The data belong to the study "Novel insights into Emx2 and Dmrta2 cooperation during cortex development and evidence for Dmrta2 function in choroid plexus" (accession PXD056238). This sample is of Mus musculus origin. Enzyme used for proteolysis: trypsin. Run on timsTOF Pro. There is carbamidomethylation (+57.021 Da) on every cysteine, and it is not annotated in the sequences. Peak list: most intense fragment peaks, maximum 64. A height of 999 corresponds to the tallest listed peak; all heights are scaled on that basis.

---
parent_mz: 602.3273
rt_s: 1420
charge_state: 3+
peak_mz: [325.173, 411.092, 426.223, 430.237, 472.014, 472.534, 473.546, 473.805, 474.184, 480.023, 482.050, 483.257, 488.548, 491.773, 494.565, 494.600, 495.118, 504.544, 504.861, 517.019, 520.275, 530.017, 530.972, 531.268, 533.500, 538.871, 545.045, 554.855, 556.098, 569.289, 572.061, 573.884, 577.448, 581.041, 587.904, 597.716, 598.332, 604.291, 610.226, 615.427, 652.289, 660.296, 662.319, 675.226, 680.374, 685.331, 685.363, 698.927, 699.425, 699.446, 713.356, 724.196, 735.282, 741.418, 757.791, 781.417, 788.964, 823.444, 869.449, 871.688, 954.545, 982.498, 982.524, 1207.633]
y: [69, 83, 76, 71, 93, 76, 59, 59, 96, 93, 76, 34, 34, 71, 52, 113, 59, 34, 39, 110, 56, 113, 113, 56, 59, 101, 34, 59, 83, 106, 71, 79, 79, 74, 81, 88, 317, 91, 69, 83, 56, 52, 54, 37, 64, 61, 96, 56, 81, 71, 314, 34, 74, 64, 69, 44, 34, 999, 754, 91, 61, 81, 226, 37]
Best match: SRAPATEVGLPQPAPSAR
Match confidence: fairly confident, 90%
Chemical formula: C77H129N25O25; Mass error: +0.5 ppm; Backbone bonds with an ion: 6 of 17; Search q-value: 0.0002; Protein match: Proline rich 36 (Prr36, E9PV26); Position in protein: 216-233; Protein's organism: Mus musculus; Stretches of unproven order: S1-R2, A3-E7, V8-G9, P11-Q12, P13-A14, P15-R18
Marked peaks:
- 430.24: y4
- 598.33: y6
- 823.44: y8
- 781.42: y16^2
- 713.36: b7
- 869.45: b9
- 982.52: b10
- 491.77: b10^2
- 1207.63: b12
- 426.22: b9-H2O^2
- 483.26: b10-NH3^2
- 685.36: a7